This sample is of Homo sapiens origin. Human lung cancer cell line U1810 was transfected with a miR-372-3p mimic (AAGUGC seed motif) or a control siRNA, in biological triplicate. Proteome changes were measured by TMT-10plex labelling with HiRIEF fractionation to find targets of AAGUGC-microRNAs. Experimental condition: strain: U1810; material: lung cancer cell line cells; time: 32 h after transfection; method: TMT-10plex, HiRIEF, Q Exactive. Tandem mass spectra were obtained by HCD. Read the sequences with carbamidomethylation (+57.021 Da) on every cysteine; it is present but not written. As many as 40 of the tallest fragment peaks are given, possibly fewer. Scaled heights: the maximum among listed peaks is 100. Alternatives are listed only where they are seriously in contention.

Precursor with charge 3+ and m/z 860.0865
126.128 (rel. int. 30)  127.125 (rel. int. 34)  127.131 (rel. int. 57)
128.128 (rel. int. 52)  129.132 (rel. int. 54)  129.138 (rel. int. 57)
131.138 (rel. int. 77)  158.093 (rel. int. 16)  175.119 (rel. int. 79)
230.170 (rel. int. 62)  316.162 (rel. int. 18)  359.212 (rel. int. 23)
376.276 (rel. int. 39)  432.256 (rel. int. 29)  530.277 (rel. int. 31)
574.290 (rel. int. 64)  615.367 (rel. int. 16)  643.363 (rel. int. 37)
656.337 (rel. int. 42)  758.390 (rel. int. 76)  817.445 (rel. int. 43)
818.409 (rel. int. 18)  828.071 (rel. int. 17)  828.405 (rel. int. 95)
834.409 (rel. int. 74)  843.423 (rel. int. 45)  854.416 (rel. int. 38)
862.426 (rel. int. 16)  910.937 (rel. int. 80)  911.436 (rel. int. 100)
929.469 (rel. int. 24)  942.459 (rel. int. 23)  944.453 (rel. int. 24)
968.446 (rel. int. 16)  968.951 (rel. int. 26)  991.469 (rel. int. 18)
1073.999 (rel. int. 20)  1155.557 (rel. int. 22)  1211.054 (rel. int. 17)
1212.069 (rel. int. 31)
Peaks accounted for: 158.093 = y1-17, 175.119 = y1, 316.162 = y3-17, 432.256 = y4, 574.290 = y10^2, 862.426 = y8, 910.937 = y17^2, 911.436 = y17^2 13C, 944.453 = b18^2, 991.469 = y9
Shortlist: {"TKENGINGELTSADRETAEEVSAR isolated at M+1": 0.75, "TKENGIN(+0.98)GELTSADRETAEEVSAR": 0.15}
The extra dalton could be deamidation or an isotope peak.
Protein: Microtubule-associated protein 2 (MAP2, P11137); Protein's organism: Homo sapiens